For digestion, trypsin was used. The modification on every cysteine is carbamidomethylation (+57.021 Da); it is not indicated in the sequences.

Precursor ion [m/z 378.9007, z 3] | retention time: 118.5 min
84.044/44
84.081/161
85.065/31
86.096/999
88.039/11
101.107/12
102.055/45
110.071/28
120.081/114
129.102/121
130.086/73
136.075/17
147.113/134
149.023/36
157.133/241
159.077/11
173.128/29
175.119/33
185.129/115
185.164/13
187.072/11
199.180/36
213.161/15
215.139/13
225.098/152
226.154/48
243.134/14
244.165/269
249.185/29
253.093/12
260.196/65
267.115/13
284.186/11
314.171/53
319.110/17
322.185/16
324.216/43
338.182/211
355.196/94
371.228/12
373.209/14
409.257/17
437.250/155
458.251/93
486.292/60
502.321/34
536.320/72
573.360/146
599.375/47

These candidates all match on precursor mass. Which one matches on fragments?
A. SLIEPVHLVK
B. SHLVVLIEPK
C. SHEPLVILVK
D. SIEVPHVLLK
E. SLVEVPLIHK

Candidate B. Ion types: b and y; matched: 1 for A, 9 for B, 2 for C, 2 for D and 1 for E.

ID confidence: very high
Interpreted peaks:
84.04 → immonium E-H2O
84.08 → immonium K-NH3
86.10 → immonium L/I
101.11 → immonium K
102.06 → immonium E
110.07 → immonium H
129.10 → y1-H2O+
130.09 → y1-NH3+
147.11 → y1+
185.16 → internal LV-CO
213.16 → internal LV
215.14 → internal IE-CO
225.10 → b2+
226.15 → y2-H2O+
243.13 → internal IE
244.17 → y2+
338.18 → b3+
355.20 → y3-H2O+
373.21 → y3+
409.26 → a4+
437.25 → b4+
486.29 → y4+
536.32 → b5+
599.38 → y5+